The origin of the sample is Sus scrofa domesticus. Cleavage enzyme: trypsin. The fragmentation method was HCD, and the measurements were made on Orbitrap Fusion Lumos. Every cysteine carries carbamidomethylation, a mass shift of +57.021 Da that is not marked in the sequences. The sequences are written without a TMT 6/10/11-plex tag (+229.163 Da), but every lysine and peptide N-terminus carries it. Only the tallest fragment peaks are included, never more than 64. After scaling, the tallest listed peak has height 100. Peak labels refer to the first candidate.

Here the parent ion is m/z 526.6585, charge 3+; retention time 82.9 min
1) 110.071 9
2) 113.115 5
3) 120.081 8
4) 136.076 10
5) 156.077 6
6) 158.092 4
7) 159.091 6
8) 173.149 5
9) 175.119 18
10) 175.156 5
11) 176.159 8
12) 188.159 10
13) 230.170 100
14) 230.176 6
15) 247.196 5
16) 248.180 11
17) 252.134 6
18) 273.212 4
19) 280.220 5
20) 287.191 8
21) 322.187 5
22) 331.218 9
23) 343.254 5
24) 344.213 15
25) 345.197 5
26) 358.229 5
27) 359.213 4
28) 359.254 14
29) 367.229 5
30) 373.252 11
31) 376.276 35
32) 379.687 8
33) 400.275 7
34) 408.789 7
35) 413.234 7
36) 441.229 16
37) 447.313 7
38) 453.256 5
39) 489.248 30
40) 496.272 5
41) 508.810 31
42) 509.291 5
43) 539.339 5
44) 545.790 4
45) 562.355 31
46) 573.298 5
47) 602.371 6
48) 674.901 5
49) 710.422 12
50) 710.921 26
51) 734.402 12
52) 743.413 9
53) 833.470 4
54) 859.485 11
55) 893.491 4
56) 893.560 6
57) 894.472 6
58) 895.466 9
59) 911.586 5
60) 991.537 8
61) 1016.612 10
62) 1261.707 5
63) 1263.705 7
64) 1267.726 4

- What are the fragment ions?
  y1 +K = 376.276 | y2 +W = 562.355 | y4 +GD = 734.402 | y5 +V = 833.470 | y7 +GT = 991.537 | y7 2+ = 496.272 | b3 2+ +KGT = 373.252 | b6 +VGD = 1016.612 | b6 2+ = 508.810 | W immonium = 159.091 | intact tag = 230.170

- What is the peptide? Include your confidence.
  KGTVGDWK
Conf.: 99%

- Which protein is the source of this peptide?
  Sulfotransferase (LOC100623441, A0A8D1PZR9), residues 265 to 272 (other genes whose proteins hold it: 9).

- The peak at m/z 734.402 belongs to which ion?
  m/z: 734.402 | Ion: y4 | Description: the last 4 residues (GDWK), charge 1+